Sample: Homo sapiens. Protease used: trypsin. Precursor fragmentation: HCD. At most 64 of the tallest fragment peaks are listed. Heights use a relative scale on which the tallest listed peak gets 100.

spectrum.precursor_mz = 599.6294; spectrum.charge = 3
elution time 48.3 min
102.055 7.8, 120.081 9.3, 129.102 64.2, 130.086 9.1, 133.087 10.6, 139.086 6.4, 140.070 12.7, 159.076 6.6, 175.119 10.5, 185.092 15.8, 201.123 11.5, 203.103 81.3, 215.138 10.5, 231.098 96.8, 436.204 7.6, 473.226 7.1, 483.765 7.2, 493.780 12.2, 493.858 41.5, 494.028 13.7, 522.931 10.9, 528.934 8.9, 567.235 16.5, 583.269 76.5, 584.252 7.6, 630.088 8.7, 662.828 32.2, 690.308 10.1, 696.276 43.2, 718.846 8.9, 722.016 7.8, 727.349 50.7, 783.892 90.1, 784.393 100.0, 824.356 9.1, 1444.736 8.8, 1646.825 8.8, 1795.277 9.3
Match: TEIEKLQMKEMTC[+57.0215]R, probability 0.99
Modified residues: carbamidomethylation on C13; Elemental formula: C73H129N21O25S3; Monoisotopic mass: 1795.8631 Da; Matched intensity: 60%; Cleavages seen: 7 of 13; Protein: Proteasome subunit alpha type-3 (PSMA3, P25788); Position in protein: 175-188; Organism: Homo sapiens; Neutral mass: 1795.866 Da
Fragment matches: y1 (175.119), y3 (436.204), y4 (567.235), y5 (696.276), y10^2 (662.828), y11^2 (727.349), y12^2 (783.892), y12^3 (522.931), b2 (231.098), b4 (473.226), y11-17^2 (718.846), b12-18 (1444.736), a2 (203.103), immonium E (102.055), y12^2 13C (784.393)